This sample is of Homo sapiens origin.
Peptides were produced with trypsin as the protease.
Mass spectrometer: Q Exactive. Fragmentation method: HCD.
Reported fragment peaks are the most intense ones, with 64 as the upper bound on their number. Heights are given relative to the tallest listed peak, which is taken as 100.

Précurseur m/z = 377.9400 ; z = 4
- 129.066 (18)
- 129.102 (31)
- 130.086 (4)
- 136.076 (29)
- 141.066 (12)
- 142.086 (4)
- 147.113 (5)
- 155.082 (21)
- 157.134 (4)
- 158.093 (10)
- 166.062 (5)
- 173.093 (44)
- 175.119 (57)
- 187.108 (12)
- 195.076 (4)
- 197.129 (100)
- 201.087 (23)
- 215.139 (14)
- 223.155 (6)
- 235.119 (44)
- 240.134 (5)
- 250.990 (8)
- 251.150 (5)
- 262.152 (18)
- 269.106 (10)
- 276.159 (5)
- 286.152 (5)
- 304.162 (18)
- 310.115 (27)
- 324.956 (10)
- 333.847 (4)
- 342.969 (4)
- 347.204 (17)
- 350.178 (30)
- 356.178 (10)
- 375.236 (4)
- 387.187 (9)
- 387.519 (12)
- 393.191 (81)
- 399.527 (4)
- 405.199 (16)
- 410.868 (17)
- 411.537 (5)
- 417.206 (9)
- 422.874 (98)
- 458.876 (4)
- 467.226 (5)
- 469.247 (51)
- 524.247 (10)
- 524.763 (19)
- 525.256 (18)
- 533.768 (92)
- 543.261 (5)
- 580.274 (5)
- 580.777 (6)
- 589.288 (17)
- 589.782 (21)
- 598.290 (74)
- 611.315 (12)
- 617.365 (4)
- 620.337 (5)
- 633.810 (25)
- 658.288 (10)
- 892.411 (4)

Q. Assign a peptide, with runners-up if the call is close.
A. ELAEEKREGYER [99%]

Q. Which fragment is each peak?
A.
m/z 136.076: immonium Y
m/z 158.093: y1-17
m/z 173.093: int(AE-28)
m/z 175.119: y1
m/z 201.087: int(AE)
m/z 215.139: a2
m/z 286.152: y2-18
m/z 304.162: y2
m/z 356.178: y8(3+)
m/z 387.187: int(EEK)
m/z 405.199: y6(2+)
m/z 422.874: y10(3+)
m/z 467.226: y3
m/z 469.247: y7(2+)
m/z 524.247: y4
m/z 524.763: y8-18(2+)
m/z 525.256: y8-17(2+)
m/z 533.768: y8(2+)
m/z 589.288: y9-18(2+)
m/z 589.782: y9-17(2+)
m/z 598.290: y9(2+)
m/z 633.810: y10(2+)

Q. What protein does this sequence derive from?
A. Ferritin light chain (FTL, P02792), residues 54 to 65.

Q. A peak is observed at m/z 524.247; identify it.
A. The annotation at m/z 524.247 is y4, which stands for the last 4 residues (GYER), charge 1+.

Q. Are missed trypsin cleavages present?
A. 2, C-terminal to K6 and R7.